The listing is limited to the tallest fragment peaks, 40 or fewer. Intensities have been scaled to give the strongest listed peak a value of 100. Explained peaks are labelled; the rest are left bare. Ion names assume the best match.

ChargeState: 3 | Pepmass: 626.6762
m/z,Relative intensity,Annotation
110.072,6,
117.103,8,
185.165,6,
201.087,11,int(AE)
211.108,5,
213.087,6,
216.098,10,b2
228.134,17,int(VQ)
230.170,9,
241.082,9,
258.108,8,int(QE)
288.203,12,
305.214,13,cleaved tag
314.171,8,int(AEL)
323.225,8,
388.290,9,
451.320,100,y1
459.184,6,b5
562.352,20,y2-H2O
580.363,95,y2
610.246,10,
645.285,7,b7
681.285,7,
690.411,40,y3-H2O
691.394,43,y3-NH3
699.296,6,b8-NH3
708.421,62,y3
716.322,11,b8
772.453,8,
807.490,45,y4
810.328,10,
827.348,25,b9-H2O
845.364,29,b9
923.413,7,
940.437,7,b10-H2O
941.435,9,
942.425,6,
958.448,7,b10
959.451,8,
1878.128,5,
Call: TNGGESVAELIVQEK[+304.2071] - confident
Modified residues: a TMTpro tag on K15; Calculated monoisotopic mass: 1877.0067 Da; Error: +0.1 ppm; Explained intensity: 79%; From protein: Myosin-binding protein C, cardiac-type-like (LOC103067958, A0A9F2R9T7); Protein positions: 537-551; Order not fixed by the main ion series: T1-N2, G3-E5, S6-V7

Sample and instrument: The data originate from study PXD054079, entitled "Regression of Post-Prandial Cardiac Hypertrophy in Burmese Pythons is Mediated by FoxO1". Species of origin: Python bivittatus. Sample conditions: material: heart ventricle tissue; mixed: pooled feeding timepoints (TMT multiplex). Enzyme: trypsin. The instrument in this experiment was Q Exactive HF-X. The software merged each recognised isotope cluster into one peak at charge 1.